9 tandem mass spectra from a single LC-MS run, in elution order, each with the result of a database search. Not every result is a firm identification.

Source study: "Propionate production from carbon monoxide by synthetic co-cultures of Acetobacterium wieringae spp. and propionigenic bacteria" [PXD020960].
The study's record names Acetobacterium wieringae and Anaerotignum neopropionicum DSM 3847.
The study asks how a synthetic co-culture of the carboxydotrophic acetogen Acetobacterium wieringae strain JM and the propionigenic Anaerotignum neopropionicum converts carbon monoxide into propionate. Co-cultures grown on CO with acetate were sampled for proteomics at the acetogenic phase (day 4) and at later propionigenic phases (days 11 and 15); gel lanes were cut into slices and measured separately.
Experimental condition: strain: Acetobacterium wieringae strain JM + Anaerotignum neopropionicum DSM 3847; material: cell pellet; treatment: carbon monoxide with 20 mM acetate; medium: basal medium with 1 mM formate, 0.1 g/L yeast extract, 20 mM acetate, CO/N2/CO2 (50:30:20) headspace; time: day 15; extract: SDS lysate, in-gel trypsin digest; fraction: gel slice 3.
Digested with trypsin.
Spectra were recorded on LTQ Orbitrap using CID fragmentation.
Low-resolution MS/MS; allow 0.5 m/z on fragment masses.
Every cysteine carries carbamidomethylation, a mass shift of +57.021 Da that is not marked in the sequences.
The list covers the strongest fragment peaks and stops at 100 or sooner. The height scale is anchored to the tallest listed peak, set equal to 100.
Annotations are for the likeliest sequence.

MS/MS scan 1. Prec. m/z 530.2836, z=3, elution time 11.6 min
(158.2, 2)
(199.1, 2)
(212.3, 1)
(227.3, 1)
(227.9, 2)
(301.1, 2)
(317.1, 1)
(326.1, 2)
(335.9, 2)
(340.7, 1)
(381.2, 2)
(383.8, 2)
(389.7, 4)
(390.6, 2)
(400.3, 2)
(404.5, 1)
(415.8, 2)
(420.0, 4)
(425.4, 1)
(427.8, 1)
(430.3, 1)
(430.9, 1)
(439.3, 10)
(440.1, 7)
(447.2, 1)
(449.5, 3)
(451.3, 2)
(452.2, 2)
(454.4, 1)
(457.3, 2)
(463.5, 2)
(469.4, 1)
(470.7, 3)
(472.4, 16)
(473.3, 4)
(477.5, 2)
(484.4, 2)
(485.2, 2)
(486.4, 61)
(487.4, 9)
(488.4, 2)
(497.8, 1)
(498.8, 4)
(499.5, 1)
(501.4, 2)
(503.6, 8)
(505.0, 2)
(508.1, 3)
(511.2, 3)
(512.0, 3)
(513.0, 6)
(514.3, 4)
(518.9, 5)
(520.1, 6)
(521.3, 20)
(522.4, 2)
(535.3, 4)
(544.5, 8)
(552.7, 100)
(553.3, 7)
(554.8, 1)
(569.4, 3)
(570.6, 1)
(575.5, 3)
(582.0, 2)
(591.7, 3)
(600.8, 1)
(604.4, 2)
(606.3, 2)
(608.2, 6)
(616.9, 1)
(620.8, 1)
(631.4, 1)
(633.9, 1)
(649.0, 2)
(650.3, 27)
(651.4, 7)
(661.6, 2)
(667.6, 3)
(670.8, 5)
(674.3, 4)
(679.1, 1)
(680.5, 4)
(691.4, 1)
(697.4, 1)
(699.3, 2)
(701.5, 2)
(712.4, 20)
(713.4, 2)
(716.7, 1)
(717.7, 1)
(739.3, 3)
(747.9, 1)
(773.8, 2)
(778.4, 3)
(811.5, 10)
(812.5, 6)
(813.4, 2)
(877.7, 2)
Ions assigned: 389.7 = y7++, 439.3 = y8++, 472.4 = b13+++, 486.4 = b4+, 487.4 = b4+ M+1, 535.3 = y5+, 552.7 = y10++, 650.3 = y6+, 651.4 = y6+ M+1, 712.4 = b6+, 713.4 = b6+ M+1, 811.5 = b7+, 812.5 = b7+ M+1
Top candidate: LTRDPEVKN(deam)TTTGR (very strong)
Error: +4.6 ppm
Backbone bonds with an ion: 6 of 13
From protein: Single-stranded DNA-binding protein (ssbA_2, A0A1F2PIQ7)
Residues the ladder does not order: L1-D4, P5-E6, T10-G13

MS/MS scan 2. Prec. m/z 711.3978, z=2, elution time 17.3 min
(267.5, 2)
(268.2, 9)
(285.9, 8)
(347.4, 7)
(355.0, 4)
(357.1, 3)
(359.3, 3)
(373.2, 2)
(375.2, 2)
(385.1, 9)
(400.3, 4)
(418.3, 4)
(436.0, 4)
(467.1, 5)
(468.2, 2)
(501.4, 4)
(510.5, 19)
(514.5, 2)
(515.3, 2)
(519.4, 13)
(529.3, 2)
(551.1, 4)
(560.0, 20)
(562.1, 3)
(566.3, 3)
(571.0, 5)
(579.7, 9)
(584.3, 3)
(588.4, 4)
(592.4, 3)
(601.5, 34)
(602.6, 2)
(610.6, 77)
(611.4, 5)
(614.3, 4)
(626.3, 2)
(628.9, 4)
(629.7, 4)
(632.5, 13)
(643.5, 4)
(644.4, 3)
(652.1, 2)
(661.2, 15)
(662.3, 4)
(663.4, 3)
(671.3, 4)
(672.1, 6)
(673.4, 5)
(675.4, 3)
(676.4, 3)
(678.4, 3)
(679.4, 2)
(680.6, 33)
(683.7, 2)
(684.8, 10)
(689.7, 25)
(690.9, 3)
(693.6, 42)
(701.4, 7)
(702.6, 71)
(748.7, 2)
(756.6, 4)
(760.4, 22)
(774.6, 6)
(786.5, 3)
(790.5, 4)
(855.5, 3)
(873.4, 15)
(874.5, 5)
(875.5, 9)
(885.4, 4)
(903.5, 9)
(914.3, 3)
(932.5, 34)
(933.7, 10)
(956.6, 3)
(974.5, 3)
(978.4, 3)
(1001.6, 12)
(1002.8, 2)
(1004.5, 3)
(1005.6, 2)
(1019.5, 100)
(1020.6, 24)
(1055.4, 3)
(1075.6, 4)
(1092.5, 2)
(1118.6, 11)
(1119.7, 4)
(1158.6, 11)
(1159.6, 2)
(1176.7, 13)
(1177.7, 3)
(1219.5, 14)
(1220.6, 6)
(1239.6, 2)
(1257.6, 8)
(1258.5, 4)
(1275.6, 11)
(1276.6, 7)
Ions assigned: 285.9 = b3-H2O+, 347.4 = y3+, 375.2 = a4+, 385.1 = b4-H2O+, 400.3 = y4-H2O+, 418.3 = y4+, 510.5 = y10++, 519.4 = y5+, 529.3 = b6-H2O+, 560.0 = y11++, 601.5 = y12-H2O++, 610.6 = y12++, 614.3 = y6-H2O+, 632.5 = y6+, 661.2 = y13++, 702.6 = parent-H2O++, 760.4 = y7+, 790.5 = b8+, 875.5 = y8+, 885.4 = b9-H2O+, 903.5 = b9+, 932.5 = y9+, 933.7 = y9+ M+1, 1001.6 = y10-H2O+, 1004.5 = b10+, 1005.6 = b10+ M+1, 1019.5 = y10+, 1020.6 = y10+ M+1, 1075.6 = b11+, 1118.6 = y11+, 1119.7 = y11+ M+1, 1158.6 = b12-H2O+, 1176.7 = b12+, 1177.7 = b12+ M+1, 1219.5 = y12+, 1220.6 = y12+ M+1, 1257.6 = b13-H2O+, 1258.5 = b13-H2O+ M+1, 1275.6 = b13+, 1276.6 = b13+ M+1
Top candidate: TTTVSGDKITATVK (very strong)
Error: +2.6 ppm
Backbone bonds with an ion: 13 of 13
Residues the ladder does not order: none

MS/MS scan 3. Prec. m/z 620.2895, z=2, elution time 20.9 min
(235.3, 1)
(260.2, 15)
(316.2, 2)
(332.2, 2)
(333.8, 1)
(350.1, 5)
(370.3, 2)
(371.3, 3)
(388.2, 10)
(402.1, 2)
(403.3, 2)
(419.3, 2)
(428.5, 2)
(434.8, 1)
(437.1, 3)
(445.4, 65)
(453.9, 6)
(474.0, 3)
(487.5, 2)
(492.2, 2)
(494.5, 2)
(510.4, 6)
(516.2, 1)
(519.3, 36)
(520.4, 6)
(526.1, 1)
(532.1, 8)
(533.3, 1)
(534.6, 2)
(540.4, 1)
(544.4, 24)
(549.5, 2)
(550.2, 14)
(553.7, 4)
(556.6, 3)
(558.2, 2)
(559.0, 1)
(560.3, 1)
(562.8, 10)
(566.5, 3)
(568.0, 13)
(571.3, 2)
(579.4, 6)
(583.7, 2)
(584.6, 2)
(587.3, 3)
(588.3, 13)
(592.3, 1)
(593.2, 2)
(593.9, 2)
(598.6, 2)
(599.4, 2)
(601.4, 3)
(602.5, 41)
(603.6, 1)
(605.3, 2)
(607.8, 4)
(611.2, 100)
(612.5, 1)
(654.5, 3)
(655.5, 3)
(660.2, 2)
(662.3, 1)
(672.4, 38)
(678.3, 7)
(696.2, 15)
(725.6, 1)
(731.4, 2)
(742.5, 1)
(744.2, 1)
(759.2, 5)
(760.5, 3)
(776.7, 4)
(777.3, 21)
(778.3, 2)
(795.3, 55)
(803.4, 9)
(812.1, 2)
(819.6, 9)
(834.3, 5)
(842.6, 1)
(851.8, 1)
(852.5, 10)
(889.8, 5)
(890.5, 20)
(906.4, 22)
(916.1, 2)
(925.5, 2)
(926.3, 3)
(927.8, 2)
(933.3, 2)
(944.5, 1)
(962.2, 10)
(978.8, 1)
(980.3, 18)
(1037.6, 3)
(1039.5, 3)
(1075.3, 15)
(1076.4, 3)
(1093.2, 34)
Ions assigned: 260.2 = y2+, 332.2 = b3-H2O+, 350.1 = b3+, 371.3 = y3-NH3+, 388.2 = y3+, 437.1 = b4+, 445.4 = y4+, 519.3 = y9++, 544.4 = y5+, 550.2 = b5-H2O+, 562.8 = y10++, 611.2 = parent-H2O++, 654.5 = y6-H2O+, 672.4 = y6+, 678.3 = b6-H2O+, 696.2 = b6+, 777.3 = b7-H2O+, 795.3 = b7+, 803.4 = y7+, 834.3 = b8-H2O+, 852.5 = b8+, 890.5 = y8+, 980.3 = b9+, 1037.6 = y9+
Top candidate: DSM(ox)SMQVGQLK (very strong)
Error: +0.8 ppm
Backbone bonds with an ion: 9 of 10
From protein: Phage shock protein A (pspA_2, A0A1F2PGN6)
Residues the ladder does not order: L10-K11

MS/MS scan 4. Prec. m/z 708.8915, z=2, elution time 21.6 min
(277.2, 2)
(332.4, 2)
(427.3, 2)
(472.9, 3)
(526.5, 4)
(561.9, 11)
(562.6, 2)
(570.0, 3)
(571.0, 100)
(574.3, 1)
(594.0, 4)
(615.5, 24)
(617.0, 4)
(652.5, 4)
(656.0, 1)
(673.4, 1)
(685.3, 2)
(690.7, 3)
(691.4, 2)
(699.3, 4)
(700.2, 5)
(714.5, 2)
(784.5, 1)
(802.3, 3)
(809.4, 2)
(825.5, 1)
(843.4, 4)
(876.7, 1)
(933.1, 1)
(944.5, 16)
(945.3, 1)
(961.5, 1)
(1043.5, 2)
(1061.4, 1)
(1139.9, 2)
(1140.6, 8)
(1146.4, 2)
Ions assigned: 472.9 = y9++, 561.9 = y11-H2O++, 571.0 = y11++, 615.5 = y6+, 652.5 = y12++, 802.3 = b7+, 843.4 = y8+, 944.5 = y9+, 1140.6 = y11+
Top candidate: LYPVTEVPADGKK (very strong)
Error: +1.7 ppm
Backbone bonds with an ion: 5 of 12
From protein: Large ribosomal subunit protein bL17 (rplQ, A0A136WCU4)
Residues the ladder does not order: P3-V4, E6-V7, P8-K13

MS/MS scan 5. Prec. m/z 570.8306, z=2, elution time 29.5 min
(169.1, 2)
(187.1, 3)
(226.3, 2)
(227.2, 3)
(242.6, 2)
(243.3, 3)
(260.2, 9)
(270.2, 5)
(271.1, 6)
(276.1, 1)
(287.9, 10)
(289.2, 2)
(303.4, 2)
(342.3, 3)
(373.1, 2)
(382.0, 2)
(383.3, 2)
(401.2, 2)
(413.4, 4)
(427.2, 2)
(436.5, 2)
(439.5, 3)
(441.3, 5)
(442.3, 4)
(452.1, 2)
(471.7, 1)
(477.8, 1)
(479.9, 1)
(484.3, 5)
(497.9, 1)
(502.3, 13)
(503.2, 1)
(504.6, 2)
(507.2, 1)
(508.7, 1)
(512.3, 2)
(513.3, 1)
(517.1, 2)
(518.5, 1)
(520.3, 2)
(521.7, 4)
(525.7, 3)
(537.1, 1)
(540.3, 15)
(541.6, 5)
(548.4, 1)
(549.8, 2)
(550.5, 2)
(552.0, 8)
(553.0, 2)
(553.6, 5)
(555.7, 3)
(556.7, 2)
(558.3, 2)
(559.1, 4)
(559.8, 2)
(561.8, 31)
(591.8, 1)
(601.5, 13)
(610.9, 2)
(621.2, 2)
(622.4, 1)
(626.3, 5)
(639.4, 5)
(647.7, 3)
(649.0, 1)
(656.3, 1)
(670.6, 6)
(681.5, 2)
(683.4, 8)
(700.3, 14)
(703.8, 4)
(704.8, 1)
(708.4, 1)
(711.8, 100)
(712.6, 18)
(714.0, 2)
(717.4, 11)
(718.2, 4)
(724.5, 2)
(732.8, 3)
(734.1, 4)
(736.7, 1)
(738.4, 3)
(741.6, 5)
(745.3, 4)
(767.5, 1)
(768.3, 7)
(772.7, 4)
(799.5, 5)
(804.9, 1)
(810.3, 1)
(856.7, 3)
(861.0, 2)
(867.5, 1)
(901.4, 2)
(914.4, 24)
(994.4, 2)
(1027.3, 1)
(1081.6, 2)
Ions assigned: 227.2 = b2+, 342.3 = b3+, 441.3 = b4+, 502.3 = y4+, 503.2 = y4+ M+1, 540.3 = b5+, 561.8 = parent-H2O++, 601.5 = y5+, 639.4 = b6+, 700.3 = y6+, 768.3 = b7+, 799.5 = y7+, 914.4 = y8+
Top candidate: ILDVVVEPEK (very strong)
Error: +2.5 ppm
Backbone bonds with an ion: 6 of 9
From protein: Pirin family protein (yhhW, A0A1F2PIJ7)
Residues the ladder does not order: P8-K10

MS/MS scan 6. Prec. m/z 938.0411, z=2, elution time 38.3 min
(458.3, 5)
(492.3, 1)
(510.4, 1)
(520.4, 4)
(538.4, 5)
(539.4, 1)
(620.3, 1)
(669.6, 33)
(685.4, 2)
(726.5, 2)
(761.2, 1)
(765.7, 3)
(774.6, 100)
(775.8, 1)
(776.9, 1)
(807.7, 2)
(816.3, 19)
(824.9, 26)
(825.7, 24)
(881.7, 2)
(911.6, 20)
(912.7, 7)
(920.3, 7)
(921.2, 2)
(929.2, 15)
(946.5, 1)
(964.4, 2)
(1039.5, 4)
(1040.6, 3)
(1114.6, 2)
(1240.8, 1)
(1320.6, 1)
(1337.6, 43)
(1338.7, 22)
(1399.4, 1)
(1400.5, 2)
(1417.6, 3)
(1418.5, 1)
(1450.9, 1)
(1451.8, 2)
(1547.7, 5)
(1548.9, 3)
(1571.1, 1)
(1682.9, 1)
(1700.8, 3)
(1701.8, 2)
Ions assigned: 458.3 = y4+, 538.4 = b5+, 539.4 = b5+ M+1, 669.6 = y12++, 685.4 = y6+, 774.6 = y14++, 816.3 = y15-H2O++ or y15-NH3++, 824.9 = y15++, 911.6 = y8+, 912.7 = y8+ M+1, 929.2 = parent-H2O++, 964.4 = b9+, 1039.5 = y9+, 1040.6 = y9+ M+1, 1337.6 = y12+, 1338.7 = y12+ M+1, 1400.5 = b13-NH3+, 1417.6 = b13+, 1418.5 = b13+ M+1, 1547.7 = y14+, 1548.9 = y14+ M+1, 1700.8 = b16+, 1701.8 = b16+ M+1
Top candidate: ILTPLPSNQPENIGLIR (very strong)
Error: +2.7 ppm
Backbone bonds with an ion: 8 of 16
Residues the ladder does not order: P4-L5, P6-N8, P10-E11, N12-I13, G14-I16

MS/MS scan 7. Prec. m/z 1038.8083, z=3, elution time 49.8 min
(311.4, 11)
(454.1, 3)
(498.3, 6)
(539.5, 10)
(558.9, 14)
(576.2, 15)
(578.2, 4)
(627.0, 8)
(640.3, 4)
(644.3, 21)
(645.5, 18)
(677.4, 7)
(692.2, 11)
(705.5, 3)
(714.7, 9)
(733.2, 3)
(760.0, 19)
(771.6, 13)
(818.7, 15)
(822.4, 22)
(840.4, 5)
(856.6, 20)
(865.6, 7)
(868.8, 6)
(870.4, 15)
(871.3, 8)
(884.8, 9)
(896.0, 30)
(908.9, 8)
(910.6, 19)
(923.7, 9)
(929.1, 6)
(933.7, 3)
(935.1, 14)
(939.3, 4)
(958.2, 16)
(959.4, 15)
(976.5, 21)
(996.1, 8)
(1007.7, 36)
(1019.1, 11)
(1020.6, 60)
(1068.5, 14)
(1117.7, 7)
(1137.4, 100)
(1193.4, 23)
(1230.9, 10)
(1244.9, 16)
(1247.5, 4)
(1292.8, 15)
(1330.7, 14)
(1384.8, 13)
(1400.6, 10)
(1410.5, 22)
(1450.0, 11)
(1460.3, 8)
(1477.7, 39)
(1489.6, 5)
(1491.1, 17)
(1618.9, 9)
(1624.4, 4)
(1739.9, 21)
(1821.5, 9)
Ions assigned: 539.5 = y4+, 822.4 = y6-H2O+, 840.4 = y6+, 1007.7 = b19-H2O++, 1137.4 = b21++, 1230.9 = b22++, 1292.8 = y10+, 1330.7 = y22++, 1410.5 = b25++, 1477.7 = y12+, 1489.6 = b14+, 1618.9 = b15-H2O+, 1739.9 = y14+
Top candidate: AVAVLTNPQHDDLDFNAPILEWDEDM(ox)E via the M+1 peak (moderate)

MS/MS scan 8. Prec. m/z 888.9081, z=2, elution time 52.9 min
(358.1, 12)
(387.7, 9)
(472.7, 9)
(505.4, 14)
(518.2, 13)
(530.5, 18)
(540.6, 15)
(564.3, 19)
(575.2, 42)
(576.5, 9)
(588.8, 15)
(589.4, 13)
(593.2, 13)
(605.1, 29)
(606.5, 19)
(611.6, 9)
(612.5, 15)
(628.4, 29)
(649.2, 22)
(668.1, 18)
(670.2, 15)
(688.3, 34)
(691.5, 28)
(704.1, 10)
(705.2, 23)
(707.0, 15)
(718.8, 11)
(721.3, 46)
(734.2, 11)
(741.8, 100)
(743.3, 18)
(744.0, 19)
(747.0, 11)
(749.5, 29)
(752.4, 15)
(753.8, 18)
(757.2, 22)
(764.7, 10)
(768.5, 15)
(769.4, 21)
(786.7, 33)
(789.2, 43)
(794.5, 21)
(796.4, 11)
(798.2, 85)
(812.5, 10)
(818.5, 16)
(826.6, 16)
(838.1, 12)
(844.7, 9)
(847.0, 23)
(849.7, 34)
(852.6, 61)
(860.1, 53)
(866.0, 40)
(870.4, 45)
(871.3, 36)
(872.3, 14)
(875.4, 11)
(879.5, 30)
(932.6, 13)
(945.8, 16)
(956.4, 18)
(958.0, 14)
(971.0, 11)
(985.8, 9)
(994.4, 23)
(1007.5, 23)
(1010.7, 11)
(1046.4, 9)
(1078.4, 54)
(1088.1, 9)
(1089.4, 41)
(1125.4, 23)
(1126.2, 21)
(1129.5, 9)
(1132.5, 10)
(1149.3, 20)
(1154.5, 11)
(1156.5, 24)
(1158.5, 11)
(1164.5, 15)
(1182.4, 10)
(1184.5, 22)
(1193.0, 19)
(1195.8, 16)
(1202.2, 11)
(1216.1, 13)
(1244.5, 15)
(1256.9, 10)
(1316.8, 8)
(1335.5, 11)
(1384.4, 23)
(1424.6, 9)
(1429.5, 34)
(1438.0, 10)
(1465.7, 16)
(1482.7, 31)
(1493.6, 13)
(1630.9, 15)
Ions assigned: 575.2 = b5+, 628.4 = y5+, 670.2 = b6-H2O+, 688.3 = b6+, 879.5 = parent-H2O++, 1007.5 = b9+, 1078.4 = b10+, 1089.4 = y10+, 1132.5 = b11-NH3+, 1149.3 = b11+, 1316.8 = y12+, 1335.5 = b13+, 1465.7 = b14-NH3+, 1482.7 = b14+
Top candidate: TEETNLGDFAADAFLY (very strong)
Error: +7.1 ppm
Backbone bonds with an ion: 8 of 15
From protein: Trifunctional nucleotide phosphoesterase protein YfkN (yfkN, A0A136WB94)
Residues the ladder does not order: T1-T4, G7-F9, D12-A13, L15-Y16

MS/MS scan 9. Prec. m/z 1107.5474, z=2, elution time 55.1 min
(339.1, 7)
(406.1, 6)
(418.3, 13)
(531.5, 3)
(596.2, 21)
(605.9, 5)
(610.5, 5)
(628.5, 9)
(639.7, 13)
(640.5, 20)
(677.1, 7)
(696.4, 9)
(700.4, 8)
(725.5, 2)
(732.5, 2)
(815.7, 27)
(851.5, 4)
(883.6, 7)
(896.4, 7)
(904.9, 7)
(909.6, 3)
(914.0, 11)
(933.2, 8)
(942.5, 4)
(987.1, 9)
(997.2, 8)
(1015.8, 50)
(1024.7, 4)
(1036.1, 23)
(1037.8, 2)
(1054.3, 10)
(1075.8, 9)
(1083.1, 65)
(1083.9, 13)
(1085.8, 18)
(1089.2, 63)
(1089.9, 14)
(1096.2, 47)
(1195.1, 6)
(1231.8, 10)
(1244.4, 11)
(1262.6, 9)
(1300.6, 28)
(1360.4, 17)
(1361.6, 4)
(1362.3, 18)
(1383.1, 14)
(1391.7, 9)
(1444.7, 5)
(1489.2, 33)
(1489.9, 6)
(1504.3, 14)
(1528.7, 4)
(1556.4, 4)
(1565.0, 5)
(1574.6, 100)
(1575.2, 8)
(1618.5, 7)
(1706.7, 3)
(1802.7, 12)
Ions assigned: 596.2 = y5+, 640.5 = b6+, 725.5 = y6+, 997.2 = b9+, 1360.4 = b12+, 1361.6 = b12+ M+1, 1556.4 = y13-H2O+, 1574.6 = y13+, 1618.5 = b14+, 1802.7 = y15+
Top candidate: IIGQEVPIM(ox)SFEEEPVSFF (very weak)